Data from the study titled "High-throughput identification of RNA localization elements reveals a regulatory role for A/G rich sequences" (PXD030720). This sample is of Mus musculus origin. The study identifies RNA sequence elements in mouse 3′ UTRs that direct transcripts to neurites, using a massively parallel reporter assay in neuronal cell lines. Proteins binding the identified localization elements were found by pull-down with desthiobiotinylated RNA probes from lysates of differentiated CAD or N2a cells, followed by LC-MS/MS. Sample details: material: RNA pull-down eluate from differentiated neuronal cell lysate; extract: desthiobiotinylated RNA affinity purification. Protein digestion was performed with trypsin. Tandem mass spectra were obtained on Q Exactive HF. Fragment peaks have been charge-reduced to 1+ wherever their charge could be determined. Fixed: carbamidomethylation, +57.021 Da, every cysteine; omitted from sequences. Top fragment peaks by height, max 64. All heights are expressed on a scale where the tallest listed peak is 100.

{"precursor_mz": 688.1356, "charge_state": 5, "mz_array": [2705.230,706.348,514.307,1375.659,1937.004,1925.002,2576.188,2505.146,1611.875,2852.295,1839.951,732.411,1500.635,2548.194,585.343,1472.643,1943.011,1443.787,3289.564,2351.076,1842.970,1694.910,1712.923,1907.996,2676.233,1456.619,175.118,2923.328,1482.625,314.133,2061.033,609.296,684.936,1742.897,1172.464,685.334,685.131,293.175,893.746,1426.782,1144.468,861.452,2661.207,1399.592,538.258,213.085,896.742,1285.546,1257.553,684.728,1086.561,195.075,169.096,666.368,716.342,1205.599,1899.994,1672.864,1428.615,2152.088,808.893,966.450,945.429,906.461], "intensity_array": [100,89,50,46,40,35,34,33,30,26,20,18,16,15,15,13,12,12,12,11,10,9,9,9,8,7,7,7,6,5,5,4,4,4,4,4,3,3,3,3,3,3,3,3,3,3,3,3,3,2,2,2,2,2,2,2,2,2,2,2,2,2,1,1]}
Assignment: FGQAATMEGIGAIGGTPPAFNRPAPGAEFAPNKR and a calcium ion in place of two protons (+37.947 Da), position not fixed by the fragments 40%; else other 60%
Observed mass: 3435.642 Da
Peak identities: 175.118 [y1]; 514.307 [y4]; 585.343 [y5]; 293.175 [y5 2+]; 732.411 [y6]; 861.452 [y7]; 1086.561 [y10]; 1742.897 [y16]; 1839.951 [y17]; 1937.004 [y18]; 2152.088 [y21]; 3289.564 [y33]; 1172.464 [b12]; 1285.546 [b13]; 1399.592 [b15]; 1500.635 [b16]; 2351.076 [b24]; 2505.146 [b26]; 2576.188 [b27]; 2705.230 [b28]; 2852.295 [b29]; 2923.328 [b30]; 1482.625 [b16-H2O]; 1144.468 [a12]; 1257.553 [a13]; 1472.643 [a16]; 2548.194 [a27]; 684.728 [parent-NH3 5+]; 169.096 [internal PA]